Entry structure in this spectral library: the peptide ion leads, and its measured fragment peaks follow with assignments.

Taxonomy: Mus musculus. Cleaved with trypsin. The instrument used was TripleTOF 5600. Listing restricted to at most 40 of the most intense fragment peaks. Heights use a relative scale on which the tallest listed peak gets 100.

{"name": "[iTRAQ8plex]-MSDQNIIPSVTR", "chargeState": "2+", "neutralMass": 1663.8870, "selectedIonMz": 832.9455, "mzs": [141.094,147.107,160.086,175.118,201.176,201.188,305.206,362.228,362.244,388.252,406.258,436.250,542.295,549.281,559.315,638.312,672.406,823.941,880.403,949.476,993.486,1027.588,1106.549,1106.592,1142.619,1175.621,1229.639,1229.674,1241.640,1259.648,1260.674,1316.683,1360.630,1360.690,1360.741,1361.676,1446.719,1645.926,1663.968,1664.889], "intensities": [4,3,5,4,3,3,3,4,3,6,8,8,4,11,10,6,4,4,4,3,5,10,3,3,3,3,8,4,4,26,3,4,3,25,6,10,4,3,5,100], "label": ["","","","y1","","","","","","","","b1","y5-NH3","","y5","b3","y6","parent-H2O^2","b5","","b6","y9","","b7","y10","","y11","","","","","","","","","","","","","parent"]}
Confidence in the match: high, 99%